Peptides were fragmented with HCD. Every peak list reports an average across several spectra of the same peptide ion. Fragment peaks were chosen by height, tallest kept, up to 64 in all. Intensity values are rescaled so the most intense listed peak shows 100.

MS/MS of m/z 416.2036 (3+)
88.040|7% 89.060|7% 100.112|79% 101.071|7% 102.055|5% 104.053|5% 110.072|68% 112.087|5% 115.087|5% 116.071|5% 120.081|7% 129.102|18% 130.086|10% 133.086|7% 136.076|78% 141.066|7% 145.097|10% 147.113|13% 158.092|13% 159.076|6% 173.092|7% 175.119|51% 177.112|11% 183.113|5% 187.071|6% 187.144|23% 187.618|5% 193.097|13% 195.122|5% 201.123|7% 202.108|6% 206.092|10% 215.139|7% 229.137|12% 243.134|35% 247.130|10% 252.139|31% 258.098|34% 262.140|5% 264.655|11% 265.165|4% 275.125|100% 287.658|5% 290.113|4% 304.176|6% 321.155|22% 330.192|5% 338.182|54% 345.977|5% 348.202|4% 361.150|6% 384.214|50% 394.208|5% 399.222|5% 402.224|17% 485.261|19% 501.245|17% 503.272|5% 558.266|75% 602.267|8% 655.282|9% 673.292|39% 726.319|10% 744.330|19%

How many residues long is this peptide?
Residues: 10.

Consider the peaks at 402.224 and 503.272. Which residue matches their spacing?
The observed gap, 101.048, agrees with the residue mass of threonine (T), 101.048.

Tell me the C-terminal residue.
Arginine, written R.

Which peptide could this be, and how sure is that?
HHI(me)TADGYYR
Estimated probability: 99%

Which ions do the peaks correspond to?
y1 +R 175.12; y2 +Y 338.18; y3 +Y 501.25; y4 +G 558.27; y5 +D 673.29; y6 +A 744.33; b2 +HH 275.13; b3 +I(me) 402.22; b4 +T 503.27; b4²⁺ 252.14; b5²⁺ +A 287.66; y1-NH3 158.09; y2-NH3 321.16; y5-H2O 655.28; y6-H2O 726.32; b3-H2O 384.21; b4-H2O 485.26; b4-H2O²⁺ 243.13; a2 247.13; internal TA-CO 145.10; internal AD-CO 159.08; internal TA 173.09; internal AD 187.07; internal HI(me) 265.17; immonium D 88.04; immonium H 110.07; immonium R-NH3 112.09; immonium Y 136.08

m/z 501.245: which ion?
m/z 501.245, ion y3, the last 3 residues (YYR), charge 1+.

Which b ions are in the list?
b2, b3, b4 and b5.

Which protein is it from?
Large ribosomal subunit protein bL32 (rpmF, P0A7N4), residues 41 to 50.

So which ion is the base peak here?
Identity of m/z 275.125: b2 - the first 2 residues (HH), charge 1+.